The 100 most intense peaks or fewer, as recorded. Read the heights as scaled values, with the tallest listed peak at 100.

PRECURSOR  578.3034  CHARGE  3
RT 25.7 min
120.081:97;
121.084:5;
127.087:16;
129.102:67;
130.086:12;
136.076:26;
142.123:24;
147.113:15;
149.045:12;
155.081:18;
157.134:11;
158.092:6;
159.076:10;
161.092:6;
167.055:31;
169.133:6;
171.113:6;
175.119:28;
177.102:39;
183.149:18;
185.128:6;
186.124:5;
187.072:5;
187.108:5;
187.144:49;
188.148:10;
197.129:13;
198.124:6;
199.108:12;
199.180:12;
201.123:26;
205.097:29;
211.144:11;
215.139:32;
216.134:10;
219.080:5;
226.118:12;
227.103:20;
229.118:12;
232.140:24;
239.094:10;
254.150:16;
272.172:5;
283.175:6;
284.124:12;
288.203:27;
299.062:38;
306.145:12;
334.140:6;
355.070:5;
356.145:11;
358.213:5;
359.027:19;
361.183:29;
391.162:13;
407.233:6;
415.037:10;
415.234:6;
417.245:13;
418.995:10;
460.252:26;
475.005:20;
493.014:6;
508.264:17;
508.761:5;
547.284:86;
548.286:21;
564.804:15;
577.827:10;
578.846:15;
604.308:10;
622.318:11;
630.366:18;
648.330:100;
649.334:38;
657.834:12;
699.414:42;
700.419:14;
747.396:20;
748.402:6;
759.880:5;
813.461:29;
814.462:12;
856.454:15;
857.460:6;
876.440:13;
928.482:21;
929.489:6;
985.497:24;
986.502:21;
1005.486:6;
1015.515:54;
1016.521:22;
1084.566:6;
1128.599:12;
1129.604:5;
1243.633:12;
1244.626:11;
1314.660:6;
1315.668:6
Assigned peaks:
175.119  y1 +R
288.203  y2 +I
417.245  y3 +E
699.414  y5 +PK[+57.0215]
813.461  y6 +N
407.233  y6++
928.482  y7 +D
1015.515  y8 +S
508.264  y8++
1128.599  y9 +L
564.804  y9++
1243.633  y10 +D
622.318  y10++
1314.660  y11 +A
657.834  y11++
759.880  y13++ +GF
215.139  b2 +IT
158.092  y1-NH3
197.129  b2-H2O
254.150  b3-H2O
187.144  a2
306.145  internal TGF
334.140  internal FAD
391.162  internal GFAD
120.081  F immonium
121.084  F immonium iso1
188.148  a2 iso1
508.761  y8++ iso1
700.419  y5 iso1
814.462  y6 iso1
929.489  y7 iso1
1016.521  y8 iso1
1129.604  y9 iso1
1244.626  y10 iso1
1315.668  y11 iso1
Hits:
  ITGFADLSDNPK[+57.0215]EIR [moderate, 75%]
  none of these [very weak, 25%]
Observed mass: 1731.888 Da

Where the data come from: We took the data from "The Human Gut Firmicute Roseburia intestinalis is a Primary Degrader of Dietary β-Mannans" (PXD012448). The biological source of the sample is Roseburia intestinalis L1-82. Conditions of this sample: strain: L1-82; genome: PRJNA30005; medium: YCFA with 0.5% acetylated galactoglucomannan; time: mid-exponential phase. Proteolytic enzyme: trypsin. MS/MS on Q Exactive, fragmentation by HCD.